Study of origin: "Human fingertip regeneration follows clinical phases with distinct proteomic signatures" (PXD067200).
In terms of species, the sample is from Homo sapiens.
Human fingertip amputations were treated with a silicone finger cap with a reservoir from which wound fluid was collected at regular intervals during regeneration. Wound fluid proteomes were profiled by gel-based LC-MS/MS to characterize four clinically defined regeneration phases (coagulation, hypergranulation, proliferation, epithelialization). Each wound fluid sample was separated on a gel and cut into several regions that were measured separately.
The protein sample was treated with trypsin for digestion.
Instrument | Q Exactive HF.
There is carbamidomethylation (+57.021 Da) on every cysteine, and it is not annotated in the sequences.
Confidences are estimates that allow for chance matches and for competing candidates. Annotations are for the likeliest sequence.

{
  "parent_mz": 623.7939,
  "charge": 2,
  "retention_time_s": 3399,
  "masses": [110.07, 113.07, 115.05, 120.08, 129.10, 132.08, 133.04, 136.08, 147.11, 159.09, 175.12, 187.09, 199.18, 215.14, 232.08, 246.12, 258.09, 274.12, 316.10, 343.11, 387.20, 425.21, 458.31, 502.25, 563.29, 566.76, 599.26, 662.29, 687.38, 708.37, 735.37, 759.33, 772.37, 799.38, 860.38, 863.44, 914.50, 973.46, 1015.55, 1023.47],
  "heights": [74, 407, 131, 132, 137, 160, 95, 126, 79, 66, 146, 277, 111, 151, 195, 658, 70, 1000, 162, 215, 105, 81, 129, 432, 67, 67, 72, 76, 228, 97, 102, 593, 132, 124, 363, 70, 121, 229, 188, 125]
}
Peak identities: 147.11 -> y1, 502.25 -> y4, 662.29 -> y5, 759.33 -> y6, 860.38 -> y7, 973.46 -> y8, 274.12 -> b2, 387.20 -> b3, 129.10 -> y1-H2O, 246.12 -> a2, 215.14 -> int IT, 258.09 -> int PC, 133.04 -> imm(C(cam)), 159.09 -> imm(W)
Interpretation: SWITPCPEEK (99%)
Calculated monoisotopic mass: 1245.5700 Da
Precursor mass error: +2.6 ppm
Intensity explained: 52%
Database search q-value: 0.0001
Measured neutral mass: 1245.573 Da
Order not fixed by the main ion series: S1-W2, P7-E9